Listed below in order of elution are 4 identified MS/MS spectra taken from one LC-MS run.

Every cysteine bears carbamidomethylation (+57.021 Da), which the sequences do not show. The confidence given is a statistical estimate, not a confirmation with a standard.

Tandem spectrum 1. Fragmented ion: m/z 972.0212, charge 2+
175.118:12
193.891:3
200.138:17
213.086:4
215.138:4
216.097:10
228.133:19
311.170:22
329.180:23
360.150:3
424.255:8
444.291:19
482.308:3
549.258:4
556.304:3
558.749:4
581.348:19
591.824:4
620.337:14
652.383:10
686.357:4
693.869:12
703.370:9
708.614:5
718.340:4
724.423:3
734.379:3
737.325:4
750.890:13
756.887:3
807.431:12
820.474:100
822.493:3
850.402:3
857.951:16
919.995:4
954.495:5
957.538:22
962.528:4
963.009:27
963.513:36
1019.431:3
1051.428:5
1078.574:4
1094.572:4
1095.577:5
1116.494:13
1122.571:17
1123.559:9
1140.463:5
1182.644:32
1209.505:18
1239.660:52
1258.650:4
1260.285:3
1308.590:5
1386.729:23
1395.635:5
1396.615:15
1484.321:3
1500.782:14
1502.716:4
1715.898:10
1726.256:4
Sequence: NITLNFGPQHPAAHGVLR selected as M+1
Confidence: very likely
Molecular formula: C87H136N28O23 | Calculated monoisotopic mass: 1941.0333 Da | Share of listed intensity explained: 75% | Precursor neutral mass: 1942.028 Da (M+1 peak)
Explained peaks: 175.118 [y1]; 200.138 [a2]; 215.138 [int. IT]; 228.133 [b2]; 311.170 [b3-H2O]; 329.180 [b3]; 424.255 [b4-H2O]; 444.291 [y4]; 556.304 [b5]; 581.348 [y5]; 591.824 [y11 2+]; 620.337 [y12 2+]; 652.383 [y6]; 693.869 [y13 2+]; 703.370 [b6]; 750.890 [y14 2+]; 807.431 [y15 2+]; 820.474 [y8]; 857.951 [y16 2+]; 957.538 [y9]; 963.009 [prec-NH3 2+]; 963.513 [prec-NH3 2+ M+1]; 1094.572 [a10]; 1095.577 [a10 M+1]; 1122.571 [b10]; 1182.644 [y11]; 1239.660 [y12]; 1386.729 [y13]; 1500.782 [y14]

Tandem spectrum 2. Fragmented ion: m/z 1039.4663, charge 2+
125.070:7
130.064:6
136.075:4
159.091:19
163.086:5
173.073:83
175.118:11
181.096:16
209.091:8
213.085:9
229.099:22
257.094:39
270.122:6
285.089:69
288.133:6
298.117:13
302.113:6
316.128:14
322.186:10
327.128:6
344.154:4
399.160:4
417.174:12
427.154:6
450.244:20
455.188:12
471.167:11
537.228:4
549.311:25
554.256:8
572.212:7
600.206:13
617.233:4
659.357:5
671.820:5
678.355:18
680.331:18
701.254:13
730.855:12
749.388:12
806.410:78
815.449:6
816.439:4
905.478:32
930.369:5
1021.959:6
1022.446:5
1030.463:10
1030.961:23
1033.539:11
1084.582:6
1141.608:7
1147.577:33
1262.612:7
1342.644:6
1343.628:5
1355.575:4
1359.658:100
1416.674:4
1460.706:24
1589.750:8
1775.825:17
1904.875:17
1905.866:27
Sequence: (ac)-MEWETPDNQVGAEVQFR
Confidence: near certain
Molecular formula: C90H132N24O31S | Calculated monoisotopic mass: 2076.9211 Da | Share of listed intensity explained: 71% | Precursor neutral mass: 2076.918 Da
Explained peaks: 159.091 [W immonium]; 175.118 [y1]; 213.085 [int. PD]; 285.089 [b2-H2O]; 288.133 [int. EW-CO]; 298.117 [int. EW-H2O]; 316.128 [int. EW]; 322.186 [y2]; 327.128 [int. PDN]; 417.174 [int. WET]; 450.244 [y3]; 455.188 [int. PDNQ]; 471.167 [b3-H2O]; 549.311 [y4]; 554.256 [int. PDNQV]; 600.206 [b4-H2O]; 671.820 [y12-NH3 2+]; 678.355 [y5]; 680.331 [y12 2+]; 701.254 [b5-H2O]; 730.855 [y13 2+]; 749.388 [y6]; 806.410 [y7]; 905.478 [y8]; 1030.463 [prec-H2O 2+]; 1030.961 [prec-H2O 2+ M+1]; 1033.539 [y9]; 1147.577 [y10]; 1262.612 [y11]; 1359.658 [y12]; 1460.706 [y13]; 1589.750 [y14]; 1775.825 [y15]; 1904.875 [y16]; 1905.866 [y16 M+1]

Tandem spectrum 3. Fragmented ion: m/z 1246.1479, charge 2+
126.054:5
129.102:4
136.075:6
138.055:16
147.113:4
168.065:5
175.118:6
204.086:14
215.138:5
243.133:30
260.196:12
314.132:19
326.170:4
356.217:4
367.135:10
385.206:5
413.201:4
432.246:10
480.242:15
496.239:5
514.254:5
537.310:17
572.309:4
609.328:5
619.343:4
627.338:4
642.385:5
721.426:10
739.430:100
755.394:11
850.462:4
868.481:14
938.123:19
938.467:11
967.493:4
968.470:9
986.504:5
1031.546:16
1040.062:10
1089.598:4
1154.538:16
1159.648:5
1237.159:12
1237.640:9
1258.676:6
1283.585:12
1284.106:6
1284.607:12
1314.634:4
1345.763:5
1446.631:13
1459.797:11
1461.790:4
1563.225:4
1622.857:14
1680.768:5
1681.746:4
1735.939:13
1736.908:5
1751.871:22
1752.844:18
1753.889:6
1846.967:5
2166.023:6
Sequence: SPEVTLQLYNSVKYEPPLGDIK selected as M+1
Confidence: very likely
Next best: SPEVTLQ(deam)LYNSVKYEPPLGDIK [long shot]
Molecular formula: C114H180N26O36 | Calculated monoisotopic mass: 2489.3054 Da | Share of listed intensity explained: 51% | Precursor neutral mass: 2490.281 Da (M+1 peak)
Explained peaks, assuming the first: 129.102 [y1-H2O]; 136.075 [Y immonium]; 147.113 [y1]; 215.138 [int. TL]; 260.196 [y2]; 314.132 [b3]; 326.170 [int. PEV]; 413.201 [b4]; 432.246 [y4]; 496.239 [b5-H2O]; 514.254 [b5]; 609.328 [b6-H2O]; 627.338 [b6]; 642.385 [y6]; 721.426 [y7-H2O]; 739.430 [y7]; 755.394 [b7]; 850.462 [b8-H2O]; 868.481 [b8]; 1031.546 [b9]; 1159.648 [y10]; 1237.159 [prec-NH3 2+]; 1314.634 [b12-NH3]; 1345.763 [y12]; 1459.797 [b13]; 1622.857 [b14]; 1735.939 [y15]; 1751.871 [b15]; 1846.967 [y16-NH3]

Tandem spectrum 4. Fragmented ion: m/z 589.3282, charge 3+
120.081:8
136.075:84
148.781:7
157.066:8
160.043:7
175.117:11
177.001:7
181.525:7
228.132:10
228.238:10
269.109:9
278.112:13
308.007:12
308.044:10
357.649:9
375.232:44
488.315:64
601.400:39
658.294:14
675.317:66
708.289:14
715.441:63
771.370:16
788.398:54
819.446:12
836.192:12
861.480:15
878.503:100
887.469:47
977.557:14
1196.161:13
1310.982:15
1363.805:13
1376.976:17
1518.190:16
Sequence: QNRFEIVYNLLSLR selected as M+1
Confidence: very likely
Molecular formula: C80H129N23O22 | Calculated monoisotopic mass: 1763.9683 Da | Share of listed intensity explained: 75% | Precursor neutral mass: 1764.963 Da (M+1 peak)
Explained peaks: 120.081 [F immonium]; 136.075 [Y immonium]; 175.117 [y1]; 228.132 [int. NL]; 278.112 [int. YN]; 375.232 [y3]; 488.315 [y4]; 601.400 [y5]; 658.294 [b5-NH3]; 675.317 [b5]; 715.441 [y6]; 771.370 [b6-NH3]; 788.398 [b6]; 861.480 [y7-NH3]; 878.503 [y7]; 887.469 [b7]

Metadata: The sample under study is from Homo sapiens. Digested with trypsin. The peptide ions were fragmented by HCD.